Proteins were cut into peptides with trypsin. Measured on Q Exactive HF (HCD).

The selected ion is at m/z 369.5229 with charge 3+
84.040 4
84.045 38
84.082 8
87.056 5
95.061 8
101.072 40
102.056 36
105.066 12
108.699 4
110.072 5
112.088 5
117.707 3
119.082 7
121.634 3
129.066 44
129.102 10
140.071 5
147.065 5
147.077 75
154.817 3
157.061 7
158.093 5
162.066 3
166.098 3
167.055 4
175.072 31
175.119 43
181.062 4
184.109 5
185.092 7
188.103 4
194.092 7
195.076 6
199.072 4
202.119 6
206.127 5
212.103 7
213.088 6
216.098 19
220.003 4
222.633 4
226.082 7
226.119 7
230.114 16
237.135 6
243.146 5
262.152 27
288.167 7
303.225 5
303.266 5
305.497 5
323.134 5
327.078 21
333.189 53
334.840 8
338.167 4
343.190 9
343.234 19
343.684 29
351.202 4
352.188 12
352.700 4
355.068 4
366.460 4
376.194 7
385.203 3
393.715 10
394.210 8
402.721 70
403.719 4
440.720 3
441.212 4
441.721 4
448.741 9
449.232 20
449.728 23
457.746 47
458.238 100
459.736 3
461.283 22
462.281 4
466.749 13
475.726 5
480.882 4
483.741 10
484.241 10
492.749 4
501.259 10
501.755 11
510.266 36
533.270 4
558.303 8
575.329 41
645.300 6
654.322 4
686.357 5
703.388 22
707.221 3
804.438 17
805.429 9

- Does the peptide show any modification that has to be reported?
  No modification to report.

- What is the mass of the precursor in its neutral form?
  1105.547 Da [(m/z − 1.00728) × 3].

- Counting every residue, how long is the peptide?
  Residue count: 10.

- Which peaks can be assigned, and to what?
  y1 at 175.119 | y2 at 262.152 | y3 at 333.189 | y4 at 461.283 | y5 at 575.329 | y5^2 at 288.167 | y6 at 703.388 | y7 at 804.438 | y7^2 at 402.721 | y8^2 at 466.749 | y9^2 at 510.266 | b2 at 175.072 | y1-NH3 at 158.093 | y4-NH3^2 at 222.633 | y5-NH3 at 558.303 | y6-NH3 at 686.357 | y6-H2O^2 at 343.190 | y6-NH3^2 at 343.684 | y7-H2O^2 at 393.715 | y7-NH3^2 at 394.210 | y8-H2O^2 at 457.746 | y8-NH3^2 at 458.238 | y9-H2O^2 at 501.259 | y9-NH3^2 at 501.755 | b2-H2O at 157.061 | a2 at 147.077 | int. SQ-CO at 188.103 | int. QT-CO at 202.119 | int. QT-H2O at 212.103 | int. SQ at 216.098 | int. QT at 230.114 | int. NK at 243.146 | immonium Q-NH3 at 84.045 | immonium K-NH3 at 84.082 | immonium N at 87.056 | immonium Q at 101.072 | immonium R-NH3 at 112.088

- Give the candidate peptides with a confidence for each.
  SSQTQNKASR
Probability correct: 99%

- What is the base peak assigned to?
  What appears at m/z 458.238 is y8-NH3^2, namely the last 8 residues (QTQNKASR), charge 2+ after loss of ammonia.

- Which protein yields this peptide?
  Protein SET (SET, Q01105), residues 183 to 192 (other genes whose proteins hold it: 1).